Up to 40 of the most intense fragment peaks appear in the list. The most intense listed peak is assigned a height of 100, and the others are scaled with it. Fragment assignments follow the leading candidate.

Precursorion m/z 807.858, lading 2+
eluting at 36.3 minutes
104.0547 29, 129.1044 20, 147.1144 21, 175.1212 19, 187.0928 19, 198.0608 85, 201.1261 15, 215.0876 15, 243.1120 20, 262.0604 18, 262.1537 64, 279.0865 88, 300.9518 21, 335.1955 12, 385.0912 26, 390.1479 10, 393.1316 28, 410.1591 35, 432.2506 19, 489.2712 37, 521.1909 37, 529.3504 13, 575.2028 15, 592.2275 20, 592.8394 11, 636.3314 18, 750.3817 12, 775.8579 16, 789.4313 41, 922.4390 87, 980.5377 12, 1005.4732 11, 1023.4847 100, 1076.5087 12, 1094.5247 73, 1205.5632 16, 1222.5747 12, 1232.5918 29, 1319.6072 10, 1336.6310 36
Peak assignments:
- y1 +K, 147.1144
- y4 +GID, 432.2506
- y5 +G, 489.2712
- y7 +NF, 750.3817
- y9 +N[Deamidated]G, 922.4390
- y10 +T, 1023.4847
- y11 +A, 1094.5247
- y12 +Q, 1222.5747
- y13 +N, 1336.6310
- b2 +MM[Oxidation], 279.0865
- b3 +N, 393.1316
- b4 +Q, 521.1909
- b5 +A, 592.2275
- y1-H2O, 129.1044
- y10-H2O, 1005.4732
- y11-H2O, 1076.5087
- y12-NH3, 1205.5632
- y13-NH3, 1319.6072
- b2-CH4SO, 215.0876
- b5-NH3, 575.2028
- precursor-CH4SO++, 775.8579
- int NQ, 243.1120
- int M[Oxidation]NQ, 390.1479
- imm M, 104.0547
Best match: MM[Oxidation]NQATN[Deamidated]GNFGGIDK
Probability: 0.70
Other candidates: M[Oxidation]MNQATN[Deamidated]GNFGGIDK [0.25]
Positional isomers that this scan does not fully resolve.
Observed mass: 1613.701 Da

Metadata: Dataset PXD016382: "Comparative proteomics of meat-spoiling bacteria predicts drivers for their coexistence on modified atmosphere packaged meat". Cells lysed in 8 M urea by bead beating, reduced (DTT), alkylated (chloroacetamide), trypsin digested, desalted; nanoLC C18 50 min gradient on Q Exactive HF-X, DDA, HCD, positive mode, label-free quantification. The sample: material: bacterial cells; medium: meat simulation medium; time: exponential growth phase. Digestion of the proteins employed trypsin. Fragmentation was carried out by HCD, with Q Exactive HF-X as the instrument.